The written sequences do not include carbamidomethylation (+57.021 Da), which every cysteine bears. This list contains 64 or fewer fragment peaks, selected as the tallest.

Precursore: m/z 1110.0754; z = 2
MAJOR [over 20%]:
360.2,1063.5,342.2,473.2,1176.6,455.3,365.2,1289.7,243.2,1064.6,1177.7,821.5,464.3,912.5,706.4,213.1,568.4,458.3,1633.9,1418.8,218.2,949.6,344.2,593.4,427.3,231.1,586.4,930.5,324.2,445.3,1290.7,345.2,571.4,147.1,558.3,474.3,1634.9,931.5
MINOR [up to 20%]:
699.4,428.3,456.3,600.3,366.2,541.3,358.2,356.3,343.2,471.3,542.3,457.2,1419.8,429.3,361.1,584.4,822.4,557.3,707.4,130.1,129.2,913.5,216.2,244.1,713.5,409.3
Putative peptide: ETELISQEIINQDLEVFAK (0.99)
Matched intensity: 72%
Backbone bonds with an ion: 16 of 18
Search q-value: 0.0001
Source protein: Alanine--tRNA ligase (A0A913XWS2)
Protein's organism: Exaiptasia diaphana
Observed mass: 2218.136 Da
Residues the ladder does not order: E1-T2, S6-Q7
Matched peaks:
m/z 360.2: b3
m/z 1063.5: y9
m/z 342.2: b3-H2O
m/z 473.2: b4
m/z 1176.6: y10
m/z 455.3: b4-H2O
m/z 365.2: y3
m/z 1289.7: y11
m/z 1064.6: y9 isotope
m/z 1177.7: y10 isotope
m/z 821.5: y7
m/z 464.3: y4
m/z 912.5: b8-H2O
m/z 706.4: y6
m/z 213.1: b2-H2O
m/z 568.4: b5-H2O
m/z 1633.9: y14
m/z 1418.8: y12
m/z 218.2: y2
m/z 949.6: y8
m/z 593.4: y5
m/z 231.1: b2
m/z 586.4: b5
m/z 930.5: b8
m/z 445.3: a4
m/z 1290.7: y11 isotope
m/z 147.1: y1
m/z 558.3: a5
m/z 474.3: b4 isotope
m/z 1634.9: y14 isotope
m/z 456.3: b4-H2O isotope
m/z 366.2: y3 isotope
m/z 1419.8: y12 isotope
m/z 361.1: b3 isotope
m/z 822.4: y7 isotope
m/z 707.4: y6 isotope
m/z 130.1: y1-NH3
m/z 129.2: y1-H2O

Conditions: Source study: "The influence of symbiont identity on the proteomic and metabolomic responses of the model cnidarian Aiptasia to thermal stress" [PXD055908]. Sample: Exaiptasia diaphana. Sample details: material: host tissue fraction (symbionts removed). The protein sample was treated with trypsin for digestion. Spectra were recorded on Orbitrap Fusion Lumos using HCD fragmentation. The fragment scans are low resolution (about ±0.5 m/z).